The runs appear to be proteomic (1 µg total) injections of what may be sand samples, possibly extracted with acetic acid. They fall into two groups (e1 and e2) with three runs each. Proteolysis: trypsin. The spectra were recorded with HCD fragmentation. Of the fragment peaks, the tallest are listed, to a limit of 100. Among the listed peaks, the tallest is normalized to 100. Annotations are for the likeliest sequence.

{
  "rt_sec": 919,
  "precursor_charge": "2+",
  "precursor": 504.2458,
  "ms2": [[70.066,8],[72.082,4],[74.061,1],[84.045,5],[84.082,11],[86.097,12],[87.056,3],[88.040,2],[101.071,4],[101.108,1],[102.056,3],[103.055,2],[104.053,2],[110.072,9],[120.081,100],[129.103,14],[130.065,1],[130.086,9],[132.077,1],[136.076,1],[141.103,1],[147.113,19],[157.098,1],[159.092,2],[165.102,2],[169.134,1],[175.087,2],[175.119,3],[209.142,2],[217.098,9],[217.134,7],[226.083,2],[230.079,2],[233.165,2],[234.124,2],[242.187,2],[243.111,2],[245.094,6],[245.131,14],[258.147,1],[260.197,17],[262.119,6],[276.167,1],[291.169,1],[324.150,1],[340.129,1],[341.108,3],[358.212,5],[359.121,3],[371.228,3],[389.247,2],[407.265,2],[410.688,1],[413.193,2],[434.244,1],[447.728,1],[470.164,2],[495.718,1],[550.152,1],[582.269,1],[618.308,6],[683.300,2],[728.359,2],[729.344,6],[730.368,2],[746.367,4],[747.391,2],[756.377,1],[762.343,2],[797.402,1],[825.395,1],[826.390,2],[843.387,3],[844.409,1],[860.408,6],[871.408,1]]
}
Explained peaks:
147.11,y1+ +K
260.20,y2+ +L
618.31,y5+ +NDE
746.37,y6+ +Q
860.41,y7+ +N
262.12,b2+ +FN
129.10,y1-H2O+
130.09,y1-NH3+
242.19,y2-H2O+
371.23,y3-H2O+
728.36,y6-H2O+
729.34,y6-NH3+
843.39,y7-NH3+
245.09,b2-NH3+
234.12,a2+
230.08,internal ND
243.11,internal NQ
341.11,internal NDE-H2O
359.12,internal NDE
84.05,Imm-E-H2O
84.08,Imm-K-NH3
86.10,Imm-L/I
87.06,Imm-N
88.04,Imm-D
101.07,Imm-Q
101.11,Imm-K
102.06,Imm-E
120.08,Imm-F
Peptide call: FNQNDELK (confidence 0.99)
Mods: none | Molecular formula: C43H66N12O16 | Calculated monoisotopic mass: 1006.4720 Da | Mass error: +5.0 ppm | Intensity explained: 68% | Bonds covered: 5 of 7 | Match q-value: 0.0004 | Precursor neutral mass: 1006.477 Da | Order taken from the database: N4-E6